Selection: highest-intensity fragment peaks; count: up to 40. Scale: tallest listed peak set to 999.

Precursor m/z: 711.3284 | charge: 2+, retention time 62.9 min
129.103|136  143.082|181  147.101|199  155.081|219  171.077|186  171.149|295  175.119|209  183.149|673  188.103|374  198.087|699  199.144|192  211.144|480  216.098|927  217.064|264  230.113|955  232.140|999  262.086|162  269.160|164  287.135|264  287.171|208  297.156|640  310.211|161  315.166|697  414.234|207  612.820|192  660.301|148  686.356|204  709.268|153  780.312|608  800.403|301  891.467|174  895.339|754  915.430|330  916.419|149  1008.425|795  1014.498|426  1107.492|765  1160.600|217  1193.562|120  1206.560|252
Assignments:
- 175.119: y(1)
- 232.140: y(2)
- 780.312: y(7)
- 895.339: y(8)
- 1008.425: y(9)
- 1107.492: y(10)
- 1206.560: y(11)
- 216.098: b(2)
- 315.166: b(3)
- 414.234: b(4)
- 198.087: b(2)-H2O
- 297.156: b(3)-H2O
- 188.103: a(2)
- 287.171: a(3)
- 171.149: internal VV-CO
- 199.144: internal VV
Best candidate: NTVVLDAC(+57.02)MADGR
Match confidence: almost certain, 99%
Formula: C56H96N18O21S2
Calculated mass: 1420.6439 Da
Intensity explained: 57%

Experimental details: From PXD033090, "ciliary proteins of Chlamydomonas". Taxon: Chlamydomonas reinhardtii. Conditions of this sample: strain: 21gr (CC-1690, mt+); genotype: wild type; material: cilia. Protease for the digest: trypsin. Instrument: Q Exactive HF; fragmentation: HCD.